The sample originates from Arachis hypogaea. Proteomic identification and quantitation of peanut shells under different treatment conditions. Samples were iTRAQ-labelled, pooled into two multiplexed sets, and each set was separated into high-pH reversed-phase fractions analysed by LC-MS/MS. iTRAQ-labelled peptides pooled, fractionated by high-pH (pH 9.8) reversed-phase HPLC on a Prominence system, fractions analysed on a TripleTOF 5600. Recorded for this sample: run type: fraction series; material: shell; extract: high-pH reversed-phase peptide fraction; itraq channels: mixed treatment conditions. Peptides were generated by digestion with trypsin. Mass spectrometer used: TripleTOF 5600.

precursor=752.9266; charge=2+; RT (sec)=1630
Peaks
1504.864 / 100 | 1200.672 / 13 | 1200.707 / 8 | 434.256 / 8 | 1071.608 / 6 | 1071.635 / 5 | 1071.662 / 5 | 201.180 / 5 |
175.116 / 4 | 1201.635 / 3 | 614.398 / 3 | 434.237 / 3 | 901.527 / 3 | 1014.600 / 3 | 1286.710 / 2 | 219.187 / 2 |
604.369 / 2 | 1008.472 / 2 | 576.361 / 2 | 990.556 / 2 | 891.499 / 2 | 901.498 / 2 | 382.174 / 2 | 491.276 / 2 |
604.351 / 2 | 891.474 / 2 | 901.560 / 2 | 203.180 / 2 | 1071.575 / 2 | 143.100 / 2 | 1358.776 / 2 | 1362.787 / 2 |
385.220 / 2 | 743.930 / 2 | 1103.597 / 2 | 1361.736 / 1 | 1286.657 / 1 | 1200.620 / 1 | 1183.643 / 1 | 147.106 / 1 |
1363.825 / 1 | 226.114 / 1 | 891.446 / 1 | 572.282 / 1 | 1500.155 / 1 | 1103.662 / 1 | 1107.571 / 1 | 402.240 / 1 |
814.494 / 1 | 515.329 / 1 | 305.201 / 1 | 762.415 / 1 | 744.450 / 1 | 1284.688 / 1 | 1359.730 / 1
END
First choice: (itraq8)-EGISAEVINLR (confidence 99%)
Modifications: an iTRAQ 8-plex tag on the N-terminus | Molecular formula: C58[13C]7H113N18[15N]O21 | Precursor error: -11.8 ppm | Share of listed intensity explained: 62% | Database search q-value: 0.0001 | Neutral mass: 1503.839 Da | Order not shown by the fragments: N9-L10
Identified fragments:
  175.116 y_1
  385.220 y_3-17
  402.240 y_3
  434.256 b_1
  491.276 b_2
  515.329 y_4
  576.361 a_3
  604.369 b_3
  614.398 y_5
  743.930 parent-18^2
  762.415 b_5
  814.494 y_7
  891.474 b_6
  901.498 y_8
  990.556 b_7
  1014.600 y_9
  1071.608 y_10
  1200.620 b_9-17
  1504.864 parent